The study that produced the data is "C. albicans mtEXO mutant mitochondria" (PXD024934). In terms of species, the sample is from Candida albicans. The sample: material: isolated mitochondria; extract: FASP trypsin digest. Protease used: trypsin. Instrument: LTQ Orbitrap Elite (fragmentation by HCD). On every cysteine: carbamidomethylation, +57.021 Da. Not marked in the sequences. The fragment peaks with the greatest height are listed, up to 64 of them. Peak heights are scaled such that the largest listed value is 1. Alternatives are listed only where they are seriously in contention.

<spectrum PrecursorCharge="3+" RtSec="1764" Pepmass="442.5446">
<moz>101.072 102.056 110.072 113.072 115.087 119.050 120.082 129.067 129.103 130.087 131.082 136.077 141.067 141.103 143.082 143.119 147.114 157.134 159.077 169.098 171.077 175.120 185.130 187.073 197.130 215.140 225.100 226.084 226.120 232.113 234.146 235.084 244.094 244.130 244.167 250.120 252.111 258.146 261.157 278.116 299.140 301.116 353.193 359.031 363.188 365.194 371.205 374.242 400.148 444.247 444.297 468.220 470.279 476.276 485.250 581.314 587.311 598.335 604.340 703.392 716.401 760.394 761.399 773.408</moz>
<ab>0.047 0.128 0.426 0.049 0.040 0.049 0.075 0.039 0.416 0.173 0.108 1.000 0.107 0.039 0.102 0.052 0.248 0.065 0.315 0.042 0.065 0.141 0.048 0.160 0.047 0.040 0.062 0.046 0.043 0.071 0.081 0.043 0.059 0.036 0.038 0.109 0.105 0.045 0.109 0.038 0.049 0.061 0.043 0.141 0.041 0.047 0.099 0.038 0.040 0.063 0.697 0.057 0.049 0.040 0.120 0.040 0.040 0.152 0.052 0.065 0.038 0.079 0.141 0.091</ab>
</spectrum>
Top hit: TGENYYLNHSK
Match confidence: confident
Close rivals: n/a
Modifications: none; Elemental formula: C58H84N16O20; Monoisotopic mass: 1324.6048 Da; Precursor mass error: +5.4 ppm; Intensity explained: 60%; Bond coverage: 7 of 10; Protein: Pantoate--beta-alanine ligase (PAN6, A0A1D8PS97); Location: 230-240; Organism: Candida albicans; Observed mass: 1324.612 Da
Interpreted peaks:
y_1	147.11
y_2	234.15
y_3	371.21
y_4	485.25
y_5	598.34
y_6	761.40
b_2	159.08
y_1-H2O	129.10
y_1-NH3	130.09
y_3-H2O	353.19
y_4-NH3	468.22
b_2-H2O	141.07
a_2	131.08
int GE	187.07
int HS	225.10
int EN-H2O	226.08
int EN	244.09
int NY-CO	250.12
int NH	252.11
int NY	278.12
int GEN	301.12
int LNH	365.19
imm(E)	102.06
imm(H)	110.07
imm(Y)	136.08